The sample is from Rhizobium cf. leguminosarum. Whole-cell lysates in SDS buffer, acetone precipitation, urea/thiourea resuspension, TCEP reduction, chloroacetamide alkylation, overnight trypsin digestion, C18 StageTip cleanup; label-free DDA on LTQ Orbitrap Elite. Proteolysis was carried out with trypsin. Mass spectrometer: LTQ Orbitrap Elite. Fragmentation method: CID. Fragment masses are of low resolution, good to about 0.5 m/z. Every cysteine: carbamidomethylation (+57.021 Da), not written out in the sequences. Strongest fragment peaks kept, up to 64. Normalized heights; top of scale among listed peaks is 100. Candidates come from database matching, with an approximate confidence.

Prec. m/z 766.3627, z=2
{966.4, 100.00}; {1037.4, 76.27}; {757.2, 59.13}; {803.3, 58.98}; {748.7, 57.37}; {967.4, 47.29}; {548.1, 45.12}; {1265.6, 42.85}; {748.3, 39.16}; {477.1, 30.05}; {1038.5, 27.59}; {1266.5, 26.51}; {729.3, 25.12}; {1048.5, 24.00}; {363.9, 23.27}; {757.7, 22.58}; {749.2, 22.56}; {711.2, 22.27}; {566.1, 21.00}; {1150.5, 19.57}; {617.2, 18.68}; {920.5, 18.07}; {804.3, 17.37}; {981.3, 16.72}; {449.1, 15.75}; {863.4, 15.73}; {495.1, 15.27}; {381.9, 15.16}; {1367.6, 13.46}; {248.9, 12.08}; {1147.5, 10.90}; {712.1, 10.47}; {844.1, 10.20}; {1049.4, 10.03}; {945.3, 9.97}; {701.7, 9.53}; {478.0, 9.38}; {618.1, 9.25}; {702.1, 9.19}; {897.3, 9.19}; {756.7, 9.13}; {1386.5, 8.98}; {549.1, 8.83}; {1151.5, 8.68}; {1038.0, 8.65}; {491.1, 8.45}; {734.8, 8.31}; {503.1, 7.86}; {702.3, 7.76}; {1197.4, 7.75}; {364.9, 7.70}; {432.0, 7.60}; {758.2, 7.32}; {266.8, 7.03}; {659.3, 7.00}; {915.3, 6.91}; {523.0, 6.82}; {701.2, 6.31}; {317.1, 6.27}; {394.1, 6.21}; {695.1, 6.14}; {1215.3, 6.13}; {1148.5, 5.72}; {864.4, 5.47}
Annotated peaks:
mz,ion
317.1,y3 +AVK
503.1,y5 +AD
617.2,y6 +N
803.3,y7 +W
966.4,y8 +Y
1037.4,y9 +A
1150.5,y10 +L
1265.6,y11 +D
701.7,y12 2+ +H
381.9,b3 +EHD
495.1,b4 +L
566.1,b5 +A
729.3,b6 +Y
915.3,b7 +W
1215.3,b10 +NAD
477.1,b4-H2O
548.1,b5-H2O
711.2,b6-H2O
897.3,b7-H2O
1197.4,b10-H2O
1367.6,b12-H2O
701.2,a6
757.2,precursor-H2O 2+
478.0,b4-H2O iso1
549.1,b5-H2O iso1
618.1,y6 iso1
712.1,b6-H2O iso1
804.3,y7 iso1
967.4,y8 iso1
1151.5,y10 iso1
1266.5,y11 iso1
Likeliest peptide: EHDLAYWNADAVK - confident
Calculated mass: 1530.7103 Da | Precursor error: +0.4 ppm | Intensity explained: 62% | Cleavages seen: 9 of 12 | Order not shown by the fragments: A9-D10, A11-K13